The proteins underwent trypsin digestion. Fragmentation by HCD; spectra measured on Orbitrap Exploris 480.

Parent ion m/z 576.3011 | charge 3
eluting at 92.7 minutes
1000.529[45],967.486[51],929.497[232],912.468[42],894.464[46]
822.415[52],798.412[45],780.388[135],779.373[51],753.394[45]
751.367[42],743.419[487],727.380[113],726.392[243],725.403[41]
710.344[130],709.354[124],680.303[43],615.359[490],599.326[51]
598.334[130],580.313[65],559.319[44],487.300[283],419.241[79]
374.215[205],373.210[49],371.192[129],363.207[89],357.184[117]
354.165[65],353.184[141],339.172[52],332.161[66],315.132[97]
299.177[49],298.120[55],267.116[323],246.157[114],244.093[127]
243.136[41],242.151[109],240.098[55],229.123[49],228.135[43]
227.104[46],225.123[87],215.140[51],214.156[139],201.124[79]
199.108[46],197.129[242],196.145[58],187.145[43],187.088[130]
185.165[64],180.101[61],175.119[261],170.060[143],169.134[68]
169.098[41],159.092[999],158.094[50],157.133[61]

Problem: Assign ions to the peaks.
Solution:
159.092: Imm-W
615.359: y5
743.419: y6
487.300: y4
175.119: y1
726.392: y6-NH3
929.497: y7
374.215: y3
353.184: b3-H2O
214.156: a2
780.388: b7-H2O
710.344: b6-NH3
598.334: y5-NH3
371.192: b3
244.093: int NE
709.354: b6-H2O
357.184: y3-NH3
246.157: y2
242.151: b2
315.132: int NEA
225.123: b2-NH3
580.313: b5-H2O
354.165: b3-NH3
215.140: int IE-CO
158.094: y1-NH3
1000.529: y8
228.135: int IN
912.468: y7-NH3
243.136: int IE

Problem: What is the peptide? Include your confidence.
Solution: QIEINEAWQQLQAR
Assignment confidence: confident

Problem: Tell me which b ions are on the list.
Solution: b2 and b3.

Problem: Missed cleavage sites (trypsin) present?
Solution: Missed cleavages: none.